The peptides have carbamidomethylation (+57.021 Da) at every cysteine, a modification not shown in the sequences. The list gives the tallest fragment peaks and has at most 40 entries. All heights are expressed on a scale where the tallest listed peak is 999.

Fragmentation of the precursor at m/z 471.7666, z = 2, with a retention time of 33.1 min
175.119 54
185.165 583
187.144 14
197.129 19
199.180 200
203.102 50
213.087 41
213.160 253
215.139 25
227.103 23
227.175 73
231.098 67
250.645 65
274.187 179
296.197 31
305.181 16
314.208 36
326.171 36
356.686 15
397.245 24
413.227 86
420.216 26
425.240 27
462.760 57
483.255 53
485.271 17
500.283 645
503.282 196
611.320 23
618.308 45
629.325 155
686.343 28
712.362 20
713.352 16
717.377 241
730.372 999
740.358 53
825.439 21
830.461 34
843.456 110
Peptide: VLTEPEVR, 0.99
Elemental formula: C41H71N11O14
Calculated mass: 941.5182 Da
Intensity explained: 80%
Taxon: Homo sapiens
Measured neutral mass: 941.519 Da
Ions assigned: 175.119 y1, 185.165 a2, 187.144 int(LT-CO), 197.129 int(LT-H2O), 203.102 int(TE-CO), 213.087 int(TE-H2O), 213.160 b2, 215.139 int(LT), 227.103 int(EP), 231.098 int(TE), 250.645 y4++, 274.187 y2, 296.197 b3-H2O, 314.208 b3, 326.171 int(PEV), 356.686 y6-H2O++, 413.227 y7-H2O++, 425.240 b4-H2O, 462.760 prec-H2O++, 483.255 y4-NH3, 500.283 y4, 611.320 y5-H2O, 629.325 y5, 712.362 y6-H2O, 713.352 y6-NH3, 730.372 y6, 825.439 y7-H2O, 843.456 y7
Further peaks fit a co-eluting peptide: IIVDPTTGK (2+), giving 227.175 b2, 305.181 y3, 503.282 y5, 618.308 y6, 717.377 y7, 830.461 y8

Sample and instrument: Organism of origin: Homo sapiens. Digestion protease: trypsin. Which fragmentation method? HCD.